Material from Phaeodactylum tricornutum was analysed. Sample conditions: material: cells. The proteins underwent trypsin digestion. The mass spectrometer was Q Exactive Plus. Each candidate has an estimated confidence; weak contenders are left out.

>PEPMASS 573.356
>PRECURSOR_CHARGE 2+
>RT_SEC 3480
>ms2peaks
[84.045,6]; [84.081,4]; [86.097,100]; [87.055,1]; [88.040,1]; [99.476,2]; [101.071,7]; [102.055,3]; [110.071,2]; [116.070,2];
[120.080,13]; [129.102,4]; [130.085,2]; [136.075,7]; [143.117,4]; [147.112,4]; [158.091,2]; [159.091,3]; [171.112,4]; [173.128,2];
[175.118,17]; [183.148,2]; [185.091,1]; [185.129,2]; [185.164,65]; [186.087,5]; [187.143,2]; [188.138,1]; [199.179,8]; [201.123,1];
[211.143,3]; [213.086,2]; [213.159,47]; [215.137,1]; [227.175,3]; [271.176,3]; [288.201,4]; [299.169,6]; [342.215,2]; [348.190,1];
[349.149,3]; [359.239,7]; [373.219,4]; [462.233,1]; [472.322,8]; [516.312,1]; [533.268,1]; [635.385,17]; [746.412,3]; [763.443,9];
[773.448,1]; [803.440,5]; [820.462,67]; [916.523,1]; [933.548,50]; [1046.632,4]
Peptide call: VLIGQYLALR, 0.99
Mods: none
Chemical formula: C54H92N14O13
Calculated mass: 1144.6968 Da
Share of listed intensity explained: 88%
Bond coverage: 9 of 9
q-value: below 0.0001
Protein's organism: Phaeodactylum tricornutum
Measured neutral mass: 1144.697 Da
Order taken from the database: none
Ions assigned: imm(Q-NH3) 84.045; imm(L/I) 86.097; imm(Q) 101.071; imm(Y) 136.075; internal IG-CO 143.117; y1-NH3 158.091; internal IG 171.112; y1 175.118; internal LA 185.129; a2 185.164; internal GQ 186.087; internal LI-CO 199.179; b2 213.159; internal LI 227.175; y2-NH3 271.176; y2 288.201; internal IGQ 299.169; y3-NH3 342.215; internal YLA 348.190; internal GQY 349.149; y3 359.239; internal IGQY 462.233; y4 472.322; y5 635.385; y6-NH3 746.412; y6 763.443; y7-NH3 803.440; y7 820.462; y8-NH3 916.523; y8 933.548; y9 1046.632